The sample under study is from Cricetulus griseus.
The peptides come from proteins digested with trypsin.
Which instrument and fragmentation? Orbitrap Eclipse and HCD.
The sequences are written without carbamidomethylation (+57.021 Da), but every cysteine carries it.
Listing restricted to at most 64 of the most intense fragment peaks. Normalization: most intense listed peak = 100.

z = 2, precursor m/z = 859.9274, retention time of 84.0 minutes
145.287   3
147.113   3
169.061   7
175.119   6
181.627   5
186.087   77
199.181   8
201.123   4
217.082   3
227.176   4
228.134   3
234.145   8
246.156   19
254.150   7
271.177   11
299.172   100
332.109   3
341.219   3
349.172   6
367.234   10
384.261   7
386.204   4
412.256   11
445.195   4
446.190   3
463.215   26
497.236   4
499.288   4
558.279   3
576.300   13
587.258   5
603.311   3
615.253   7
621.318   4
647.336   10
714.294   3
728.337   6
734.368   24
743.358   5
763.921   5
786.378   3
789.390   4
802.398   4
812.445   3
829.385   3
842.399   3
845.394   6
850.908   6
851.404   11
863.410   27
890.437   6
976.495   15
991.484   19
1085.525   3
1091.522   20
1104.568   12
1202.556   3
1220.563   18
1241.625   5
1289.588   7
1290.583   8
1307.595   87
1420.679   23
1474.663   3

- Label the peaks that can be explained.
  147.113 is y1+ | 169.061 is b2-NH3+ | 186.087 is b2+ | 199.181 is int LI-CO | 201.123 is int IS | 227.176 is int LI | 228.134 is int NL | 234.145 is y2+ | 271.177 is a3+ | 299.172 is b3+ | 332.109 is int SED | 341.219 is int NLI | 349.172 is y3+ | 384.261 is a4+ | 386.204 is int SAIN | 412.256 is b4+ | 445.195 is int ISED | 446.190 is y4-NH3+ | 463.215 is y4+ | 499.288 is b5+ | 576.300 is y5+ | 647.336 is y6+ | 734.368 is y7+ | 743.358 is b7+ | 845.394 is y8-H2O+ | 863.410 is y8+ | 976.495 is y9+ | 1091.522 is y10+ | 1202.556 is y11-H2O+ | 1220.563 is y11+ | 1289.588 is y12-H2O+ | 1290.583 is y12-H2O+ iso1 | 1307.595 is y12+ | 1420.679 is y13+

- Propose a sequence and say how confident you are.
  ANLISEDIESAINDSK
Confidence in the match: 99%
Likely interfering peptide: DTFNHLTTWLEDAR, 2+, precursor 859.91. Ions: 175.119 is y1+ | 217.082 is b2+ | 246.156 is y2+ | 603.311 is y5+ | 615.253 is b5+ | 728.337 is b6+ | 789.390 is y6+ | 829.385 is b7+ | 890.437 is y7+ | 991.484 is y8+ | 1104.568 is y9+ | 1241.625 is y10+